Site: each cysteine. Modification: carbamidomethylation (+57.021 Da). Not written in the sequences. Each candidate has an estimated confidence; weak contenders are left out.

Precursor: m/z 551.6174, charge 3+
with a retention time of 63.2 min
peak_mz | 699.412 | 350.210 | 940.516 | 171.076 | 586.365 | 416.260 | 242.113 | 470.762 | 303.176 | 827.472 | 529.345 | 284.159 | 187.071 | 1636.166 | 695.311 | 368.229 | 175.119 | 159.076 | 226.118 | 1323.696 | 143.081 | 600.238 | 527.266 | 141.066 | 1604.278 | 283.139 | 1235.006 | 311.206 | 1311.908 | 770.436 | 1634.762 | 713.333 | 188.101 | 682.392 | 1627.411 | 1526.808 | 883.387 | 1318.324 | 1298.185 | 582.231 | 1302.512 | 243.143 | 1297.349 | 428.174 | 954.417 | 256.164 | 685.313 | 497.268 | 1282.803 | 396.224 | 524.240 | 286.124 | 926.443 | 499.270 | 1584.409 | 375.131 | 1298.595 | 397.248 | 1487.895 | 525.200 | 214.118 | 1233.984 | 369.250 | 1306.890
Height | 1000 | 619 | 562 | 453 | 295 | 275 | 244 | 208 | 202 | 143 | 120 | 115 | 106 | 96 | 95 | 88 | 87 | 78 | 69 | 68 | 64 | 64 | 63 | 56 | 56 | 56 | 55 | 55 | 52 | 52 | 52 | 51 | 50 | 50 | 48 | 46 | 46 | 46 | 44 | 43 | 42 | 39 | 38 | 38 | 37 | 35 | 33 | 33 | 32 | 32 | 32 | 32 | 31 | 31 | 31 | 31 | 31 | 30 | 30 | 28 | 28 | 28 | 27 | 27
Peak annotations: {"y1 +R": 175.12, "y3 +GA": 303.18, "y4 +I": 416.26, "y5 +L": 529.35, "y6 +G": 586.37, "y7 +P[+15.9949]": 699.41, "y7^2+": 350.21, "y9 +GA": 827.47, "y10 +P[+15.9949]": 940.52, "y10^2+": 470.76, "b2 +GE": 187.07, "b4 +MG": 375.13, "b7 +PAG": 600.24, "b8 +I": 713.33, "b10 +P[+15.9949]G": 883.39, "y7-NH3": 682.39, "b7-H2O": 582.23, "b8-H2O": 695.31, "a2": 159.08, "internal P[+15.9949]G-CO": 143.08, "internal P[+15.9949]G": 171.08, "internal GPA": 226.12, "internal P[+15.9949]GA": 242.11, "internal GPAG": 283.14, "internal GIP[+15.9949]": 284.16}
Rank 1: GEMGPAGIP[+15.9949]GAP[+15.9949]GLIGAR
Est. probability: 90%
Modified residues: oxidation on P9 and oxidation on P12; Calculated mass: 1651.8352 Da; Mass error: -2.9 ppm; Stretches of unproven order: G1-E2, M3-G4, P5-G7, G16-A17

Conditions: Digestion: trypsin. The mass spectrometer was LTQ Orbitrap Velos.